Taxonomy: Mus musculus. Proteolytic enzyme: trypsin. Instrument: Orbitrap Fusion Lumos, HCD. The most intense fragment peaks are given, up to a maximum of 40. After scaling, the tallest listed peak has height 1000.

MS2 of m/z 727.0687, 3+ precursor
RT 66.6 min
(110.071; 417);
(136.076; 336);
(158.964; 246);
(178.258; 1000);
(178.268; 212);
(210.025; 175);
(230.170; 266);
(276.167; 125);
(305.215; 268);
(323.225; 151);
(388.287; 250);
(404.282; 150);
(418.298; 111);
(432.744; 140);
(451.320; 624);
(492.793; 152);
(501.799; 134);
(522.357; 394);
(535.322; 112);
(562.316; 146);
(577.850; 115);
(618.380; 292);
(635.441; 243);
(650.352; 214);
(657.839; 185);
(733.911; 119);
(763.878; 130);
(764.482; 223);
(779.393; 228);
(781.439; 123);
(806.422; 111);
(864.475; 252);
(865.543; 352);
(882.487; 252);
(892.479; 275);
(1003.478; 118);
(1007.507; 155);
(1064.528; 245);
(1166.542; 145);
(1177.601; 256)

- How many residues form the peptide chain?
  14 residues long.

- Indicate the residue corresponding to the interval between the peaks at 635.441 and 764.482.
  Measured gap 129.041 versus residue mass 129.043: a match to glutamate (E).

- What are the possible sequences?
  {"(+304.21)-VMDELN(+0.98)GLHTELAK(+304.21)": 0.99}

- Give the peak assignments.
  451.320 is y1, 522.357 is y2, 635.441 is y3, 764.482 is y4, 865.543 is y5, 501.799 is y6++, 404.282 is b1, 535.322 is b2, 650.352 is b3, 779.393 is b4, 892.479 is b5, 1007.507 is b6, 1064.528 is b7, 1177.601 is b8, 657.839 is b9++, 492.793 is y6-H2O++, 577.850 is y8-H2O++, 763.878 is b11-H2O++, 110.071 is immonium H, 305.215 is whole tag

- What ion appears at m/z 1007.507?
  m/z: 1007.507 | Ion: b6 | Description: the first 6 residues (VMDELN), charge 1+

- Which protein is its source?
  DCC-interacting protein 13-beta (Appl2, Q8K3G9), residues 92 to 105.

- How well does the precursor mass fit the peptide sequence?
  Theory gives m/z 727.0690; the error is then -0.4 ppm.

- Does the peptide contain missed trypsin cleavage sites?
  Zero.